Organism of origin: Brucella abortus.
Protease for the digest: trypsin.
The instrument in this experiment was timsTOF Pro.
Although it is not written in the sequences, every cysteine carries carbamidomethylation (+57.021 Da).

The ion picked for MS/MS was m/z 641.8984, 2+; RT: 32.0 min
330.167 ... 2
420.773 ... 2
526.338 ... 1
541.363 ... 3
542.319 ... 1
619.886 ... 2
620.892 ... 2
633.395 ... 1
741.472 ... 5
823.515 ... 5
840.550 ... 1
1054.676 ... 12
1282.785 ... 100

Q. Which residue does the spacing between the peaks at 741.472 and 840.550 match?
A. The residue matching the gap of 99.078 is valine (V), residue mass 99.068.

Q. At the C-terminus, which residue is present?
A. Arginine [R].

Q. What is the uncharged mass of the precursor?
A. Result 1281.782 Da; calc: (m/z − 1.00728) × 2.

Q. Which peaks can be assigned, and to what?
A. 541.363 y4, 741.472 y6 +VT, 840.550 y7 +V, 420.773 y7++, 1054.676 y9 +TI, 330.167 b3 +LDT, 542.319 b5 +IV, 823.515 y7-NH3, 633.395 parent-NH3++, 1282.785 parent

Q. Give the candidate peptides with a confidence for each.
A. LDTIVVTPLRR, firm